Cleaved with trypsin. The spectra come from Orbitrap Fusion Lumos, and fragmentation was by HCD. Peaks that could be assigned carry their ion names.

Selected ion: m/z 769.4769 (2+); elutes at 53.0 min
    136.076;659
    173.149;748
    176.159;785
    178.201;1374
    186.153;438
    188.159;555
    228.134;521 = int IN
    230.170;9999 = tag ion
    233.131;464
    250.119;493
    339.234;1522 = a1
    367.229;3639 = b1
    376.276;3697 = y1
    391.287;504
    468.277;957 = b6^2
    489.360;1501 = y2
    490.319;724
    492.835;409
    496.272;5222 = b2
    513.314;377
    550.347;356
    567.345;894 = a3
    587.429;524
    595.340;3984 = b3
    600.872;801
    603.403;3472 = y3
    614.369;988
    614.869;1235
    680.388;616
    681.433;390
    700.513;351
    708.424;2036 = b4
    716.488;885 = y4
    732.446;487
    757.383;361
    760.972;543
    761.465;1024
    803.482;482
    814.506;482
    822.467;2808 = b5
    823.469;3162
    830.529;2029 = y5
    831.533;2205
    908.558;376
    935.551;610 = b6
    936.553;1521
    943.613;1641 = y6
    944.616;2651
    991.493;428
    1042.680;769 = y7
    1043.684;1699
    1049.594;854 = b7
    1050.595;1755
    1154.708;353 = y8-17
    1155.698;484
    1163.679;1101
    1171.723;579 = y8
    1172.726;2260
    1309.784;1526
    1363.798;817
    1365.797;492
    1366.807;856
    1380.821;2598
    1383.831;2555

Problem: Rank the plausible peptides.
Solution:
1) [+229.1629]-HEVININLK[+229.1629], confident

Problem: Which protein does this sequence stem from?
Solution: Glutathione S-transferase omega-1 (Gsto1, O09131), residues 49 to 57 (shared; other genes: 1).